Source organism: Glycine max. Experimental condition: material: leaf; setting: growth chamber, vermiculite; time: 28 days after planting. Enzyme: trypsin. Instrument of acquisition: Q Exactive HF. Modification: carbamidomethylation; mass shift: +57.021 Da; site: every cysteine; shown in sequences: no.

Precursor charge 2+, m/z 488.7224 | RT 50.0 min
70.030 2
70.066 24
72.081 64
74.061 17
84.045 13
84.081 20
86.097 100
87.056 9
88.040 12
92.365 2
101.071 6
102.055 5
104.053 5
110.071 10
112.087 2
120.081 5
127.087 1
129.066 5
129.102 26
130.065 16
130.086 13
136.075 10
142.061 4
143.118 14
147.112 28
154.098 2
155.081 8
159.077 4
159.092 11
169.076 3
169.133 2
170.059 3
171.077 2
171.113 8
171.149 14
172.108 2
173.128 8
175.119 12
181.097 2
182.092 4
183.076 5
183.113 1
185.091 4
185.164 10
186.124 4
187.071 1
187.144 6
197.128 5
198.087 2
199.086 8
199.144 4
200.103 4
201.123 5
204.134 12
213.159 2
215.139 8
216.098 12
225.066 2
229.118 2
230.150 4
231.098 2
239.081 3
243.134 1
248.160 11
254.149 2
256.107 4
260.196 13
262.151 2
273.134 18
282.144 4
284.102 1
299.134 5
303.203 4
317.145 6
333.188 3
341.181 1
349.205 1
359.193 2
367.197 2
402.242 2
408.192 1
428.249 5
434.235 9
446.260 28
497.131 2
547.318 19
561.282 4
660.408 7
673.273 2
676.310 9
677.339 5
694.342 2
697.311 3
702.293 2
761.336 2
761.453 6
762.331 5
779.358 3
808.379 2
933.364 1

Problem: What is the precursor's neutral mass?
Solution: By the relation M = (m/z − 1.00728) × 2, M is 975.430 Da.

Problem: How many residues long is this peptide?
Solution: The peptide has 8 residues.

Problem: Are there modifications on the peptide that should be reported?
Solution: No, none to report.

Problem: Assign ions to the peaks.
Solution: y1 +K (147.112), y2 +T (248.160), y3 +T (349.205), y4 +P (446.260), y5 +D (561.282), y6 +D (676.310), y1-H2O (129.102), y1-NH3 (130.086), y2-H2O (230.150), y4-H2O (428.249), b2-NH3 (284.102), a1 (87.056), a2 (273.134), Imm-P (70.066), Imm-T (74.061), Imm-K-NH3 (84.081), Imm-D (88.040), Imm-W (159.092)

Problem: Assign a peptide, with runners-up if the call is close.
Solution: NWDDPTTK (confidence 99%)

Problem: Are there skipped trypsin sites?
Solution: No missed cleavages.

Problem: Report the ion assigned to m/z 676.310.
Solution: The ion at m/z 676.310 is y6, corresponding to the last 6 residues (DDPTTK), charge 1+.

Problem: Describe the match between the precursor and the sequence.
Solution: The theoretical value, m/z 488.7222, yields a relative error of +0.5 ppm.

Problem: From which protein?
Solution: Fructose-1,6-bisphosphatase, cytosolic (LOC100812684, I1LDG8), residues 221 to 228 (not unique: other genes encoding it, 2).